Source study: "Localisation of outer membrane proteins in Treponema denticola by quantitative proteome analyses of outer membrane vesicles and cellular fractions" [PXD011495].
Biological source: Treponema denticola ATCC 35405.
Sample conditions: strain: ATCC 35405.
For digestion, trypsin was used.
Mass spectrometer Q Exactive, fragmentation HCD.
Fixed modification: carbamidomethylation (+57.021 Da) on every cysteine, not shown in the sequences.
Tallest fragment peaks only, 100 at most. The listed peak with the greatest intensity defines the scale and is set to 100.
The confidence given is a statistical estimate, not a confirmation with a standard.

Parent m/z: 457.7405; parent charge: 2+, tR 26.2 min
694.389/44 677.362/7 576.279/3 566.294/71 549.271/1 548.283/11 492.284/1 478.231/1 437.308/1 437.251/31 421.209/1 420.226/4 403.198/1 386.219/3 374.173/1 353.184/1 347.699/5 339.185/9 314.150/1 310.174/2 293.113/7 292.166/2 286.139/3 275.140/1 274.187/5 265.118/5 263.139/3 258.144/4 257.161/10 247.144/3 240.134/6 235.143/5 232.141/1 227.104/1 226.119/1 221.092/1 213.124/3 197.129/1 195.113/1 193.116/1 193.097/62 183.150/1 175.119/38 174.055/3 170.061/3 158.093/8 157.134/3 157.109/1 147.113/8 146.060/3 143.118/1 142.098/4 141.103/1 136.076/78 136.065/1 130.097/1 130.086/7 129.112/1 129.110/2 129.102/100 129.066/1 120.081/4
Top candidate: GYKEYVR
Match confidence: near certain
Elemental formula: C42H63N11O12
Calculated mass: 913.4658 Da
Precursor error: +0.7 ppm
Share of listed intensity explained: 71%
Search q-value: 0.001
Organism: Treponema denticola
Neutral mass: 913.466 Da
Peak assignments:
mz,ion
129.112,R immonium
136.076,Y immonium
157.109,y1-H2O
158.093,y1-NH3
175.119,y1
193.097,a2
221.092,b2
235.143,internal YV-CO
240.134,internal KE-H2O
257.161,y2-NH3
258.144,internal KE
263.139,internal YV
265.118,internal EY-CO
274.187,y2
275.140,y4-NH3²⁺
292.166,internal YK
293.113,internal EY
339.185,y5-NH3²⁺
347.699,y5²⁺
403.198,internal YKE-H2O
420.226,y3-NH3
421.209,internal YKE
437.251,y3
478.231,b4
548.283,y4-H2O
549.271,y4-NH3
566.294,y4
677.362,y5-NH3
694.389,y5